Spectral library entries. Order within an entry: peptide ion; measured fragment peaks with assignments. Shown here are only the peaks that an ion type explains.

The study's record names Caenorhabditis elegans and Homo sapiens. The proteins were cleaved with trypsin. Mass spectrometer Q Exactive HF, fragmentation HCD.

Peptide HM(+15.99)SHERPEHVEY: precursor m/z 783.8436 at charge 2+
110.072 78 imm H
221.103 48 b2-CH4SO
285.102 27 b2
293.114 12 y2-H2O
308.135 6 b3-CH4SO
372.136 4 b3
510.720 19 b8^2
547.250 51 y4
570.250 6 b9-H2O^2
570.738 7 b9-NH3^2
579.250 50 b9^2
628.784 18 b10^2
683.315 10 y11-CH4SO^2
693.304 26 b11^2
715.315 8 y11^2
730.343 5 b6-CH4SO
751.844 100 parent-CH4SO^2
773.351 6 y6
774.842 9 parent-H2O^2
794.346 5 b6
929.453 7 y7
956.440 10 b8-CH4SO
1020.434 8 b8
1058.492 10 y8
1093.488 7 b9-CH4SO
1157.508 6 b9
1195.552 16 y9
1264.587 6 y10-H2O
1282.580 46 y10
1365.615 14 y11-CH4SO
Reliability: 0.99